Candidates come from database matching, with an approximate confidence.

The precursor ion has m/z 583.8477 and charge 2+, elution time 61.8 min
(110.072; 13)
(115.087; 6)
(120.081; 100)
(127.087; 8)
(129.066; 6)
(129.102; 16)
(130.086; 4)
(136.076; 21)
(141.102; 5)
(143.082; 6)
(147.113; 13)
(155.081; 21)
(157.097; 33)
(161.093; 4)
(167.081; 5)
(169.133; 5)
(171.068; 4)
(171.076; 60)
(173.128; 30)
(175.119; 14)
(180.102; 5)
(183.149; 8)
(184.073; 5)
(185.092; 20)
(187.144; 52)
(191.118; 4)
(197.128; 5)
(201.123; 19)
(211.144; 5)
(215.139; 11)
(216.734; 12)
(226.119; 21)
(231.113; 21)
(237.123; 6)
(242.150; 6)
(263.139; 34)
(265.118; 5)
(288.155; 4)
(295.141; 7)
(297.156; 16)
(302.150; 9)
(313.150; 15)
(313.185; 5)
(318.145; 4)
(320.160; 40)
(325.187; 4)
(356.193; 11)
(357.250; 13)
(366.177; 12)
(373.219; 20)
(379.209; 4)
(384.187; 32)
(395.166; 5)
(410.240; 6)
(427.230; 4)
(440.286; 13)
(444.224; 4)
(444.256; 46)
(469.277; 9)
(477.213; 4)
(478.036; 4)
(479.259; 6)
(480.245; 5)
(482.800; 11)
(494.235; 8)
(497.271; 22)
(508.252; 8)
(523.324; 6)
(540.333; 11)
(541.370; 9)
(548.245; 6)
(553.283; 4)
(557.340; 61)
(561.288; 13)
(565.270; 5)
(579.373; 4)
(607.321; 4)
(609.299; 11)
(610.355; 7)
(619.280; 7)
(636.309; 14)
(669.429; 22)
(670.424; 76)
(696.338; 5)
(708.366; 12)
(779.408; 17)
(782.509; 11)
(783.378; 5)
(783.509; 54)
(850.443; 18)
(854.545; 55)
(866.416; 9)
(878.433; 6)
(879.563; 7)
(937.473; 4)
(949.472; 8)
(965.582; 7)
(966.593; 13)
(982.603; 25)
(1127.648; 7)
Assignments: 175.119 (y1) | 373.219 (y3) | 444.256 (y4) | 557.340 (y5) | 670.424 (y6) | 783.509 (y7) | 854.545 (y8) | 982.603 (y9) | 540.333 (y10(2+)) | 185.092 (b2) | 313.150 (b3) | 384.187 (b4) | 497.271 (b5) | 610.355 (b6) | 356.193 (y3-NH3) | 427.230 (y4-NH3) | 965.582 (y9-NH3) | 482.800 (y9-H2O(2+)) | 167.081 (b2-H2O) | 295.141 (b3-H2O) | 366.177 (b4-H2O) | 479.259 (b5-H2O) | 480.245 (b5-NH3) | 157.097 (a2) | 469.277 (a5) | 297.156 (int(PQA)) | 313.185 (int(QAL)) | 410.240 (int(PQAL)) | 523.324 (int(PQALI))
Proposed peptide: SPQALILAPTR
Estimated confidence: 0.99
Chemical formula: C52H91N15O15; Monoisotopic mass: 1165.6819 Da; Explained intensity: 40%; Taxon: Phaffia rhodozyma; Precursor neutral mass: 1165.681 Da; Order taken from the database: P9-T10

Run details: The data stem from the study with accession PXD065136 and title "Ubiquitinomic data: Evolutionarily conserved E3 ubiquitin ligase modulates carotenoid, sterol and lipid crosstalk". The sample was prepared from Phaffia rhodozyma. Sample details: strain: CBS 6938; genotype: wild type; material: cells; time: 12 h culture; extract: K-ε-GG ubiquitin remnant peptide enrichment. Protein cleavage by trypsin. MS instrument: Q Exactive HF-X | fragmentation: HCD.